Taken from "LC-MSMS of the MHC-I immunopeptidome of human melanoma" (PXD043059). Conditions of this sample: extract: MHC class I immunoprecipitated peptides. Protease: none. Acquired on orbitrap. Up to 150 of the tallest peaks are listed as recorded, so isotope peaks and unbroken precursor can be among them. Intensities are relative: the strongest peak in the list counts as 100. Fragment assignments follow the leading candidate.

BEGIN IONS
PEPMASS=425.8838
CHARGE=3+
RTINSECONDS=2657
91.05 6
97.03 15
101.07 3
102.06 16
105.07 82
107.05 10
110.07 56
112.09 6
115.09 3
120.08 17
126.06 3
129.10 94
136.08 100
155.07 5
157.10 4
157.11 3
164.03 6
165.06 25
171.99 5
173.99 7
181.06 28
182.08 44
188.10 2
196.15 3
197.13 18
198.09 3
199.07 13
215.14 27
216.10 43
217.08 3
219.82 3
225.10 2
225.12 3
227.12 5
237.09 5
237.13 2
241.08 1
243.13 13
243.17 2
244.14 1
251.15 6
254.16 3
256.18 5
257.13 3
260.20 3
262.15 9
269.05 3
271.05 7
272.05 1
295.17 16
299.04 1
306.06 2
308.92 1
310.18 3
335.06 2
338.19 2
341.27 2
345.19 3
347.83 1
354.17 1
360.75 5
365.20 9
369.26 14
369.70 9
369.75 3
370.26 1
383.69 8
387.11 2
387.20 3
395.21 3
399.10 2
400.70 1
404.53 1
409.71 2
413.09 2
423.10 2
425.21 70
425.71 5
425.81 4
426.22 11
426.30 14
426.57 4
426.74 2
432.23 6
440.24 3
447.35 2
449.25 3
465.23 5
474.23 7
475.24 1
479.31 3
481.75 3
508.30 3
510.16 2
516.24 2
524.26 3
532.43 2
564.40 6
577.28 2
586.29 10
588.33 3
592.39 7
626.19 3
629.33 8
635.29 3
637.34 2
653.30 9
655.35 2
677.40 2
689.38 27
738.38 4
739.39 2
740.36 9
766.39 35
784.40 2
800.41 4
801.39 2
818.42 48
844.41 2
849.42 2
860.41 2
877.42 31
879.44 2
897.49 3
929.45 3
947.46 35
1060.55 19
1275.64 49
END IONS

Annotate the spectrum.
immonium Q at 101.07 | immonium E at 102.06 | immonium H at 110.07 | immonium R-NH3 at 112.09 | immonium Y at 136.08 | y1 at 182.08 | a2 at 188.10 | b2-H2O at 198.09 | b2-NH3 at 199.07 | b2 at 216.10 | y2 at 295.17 | y5²⁺ at 345.19 | internal ETR at 387.20 | y6-H2O²⁺ at 400.70 | y6²⁺ at 409.71 | y3 at 432.23 | y7-H2O²⁺ at 465.23 | y7²⁺ at 474.23 | internal EETR at 516.24 | internal ETRH at 524.26 | y9-NH3²⁺ at 586.29 | y4 at 588.33 | y5 at 689.38 | y6-H2O at 800.41 | y6-NH3 at 801.39 | y6 at 818.42 | y7-H2O at 929.45 | y7 at 947.46 | y8 at 1060.55 | p at 1275.64

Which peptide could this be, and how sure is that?
SQLEETRHLY (confident)